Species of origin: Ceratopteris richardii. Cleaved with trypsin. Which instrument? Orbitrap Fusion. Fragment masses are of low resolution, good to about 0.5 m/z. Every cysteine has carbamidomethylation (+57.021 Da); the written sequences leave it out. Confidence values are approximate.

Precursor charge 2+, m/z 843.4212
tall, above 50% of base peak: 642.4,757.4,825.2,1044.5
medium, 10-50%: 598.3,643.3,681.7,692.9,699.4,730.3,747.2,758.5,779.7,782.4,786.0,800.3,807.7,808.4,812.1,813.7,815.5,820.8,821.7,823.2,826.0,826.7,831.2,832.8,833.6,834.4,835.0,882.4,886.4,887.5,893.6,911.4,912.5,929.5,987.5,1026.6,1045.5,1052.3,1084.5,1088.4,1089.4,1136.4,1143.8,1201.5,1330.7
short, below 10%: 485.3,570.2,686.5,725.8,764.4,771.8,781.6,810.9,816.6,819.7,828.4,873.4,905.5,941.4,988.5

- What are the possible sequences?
  LIEELTTEDPQNQR (99%)

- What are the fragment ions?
  b4 at 485.3, b5 at 598.3, y5 at 642.4, y5 13C at 643.3, b6 at 699.4, y6 at 757.4, y6 13C at 758.5, b7-H2O at 782.4, b7 at 800.3, parent-H2O++ at 834.4, y7 at 886.4, y7 13C at 887.5, b8-H2O at 911.4, b8-H2O 13C at 912.5, b8 at 929.5, y8 at 987.5, y8 13C at 988.5, b9-H2O at 1026.6, b9 at 1044.5, b9 13C at 1045.5, y9 at 1088.4, y9 13C at 1089.4, y10 at 1201.5, y11 at 1330.7

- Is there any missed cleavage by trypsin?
  Missed sites: 0.

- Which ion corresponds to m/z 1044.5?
  The peak at m/z 1044.5 is b9: the first 9 residues (LIEELTTED), charge 1+.

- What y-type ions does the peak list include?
  y5, y6, y7, y8, y9, y10 and y11.

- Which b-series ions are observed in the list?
  b4, b5, b6, b7, b8 and b9.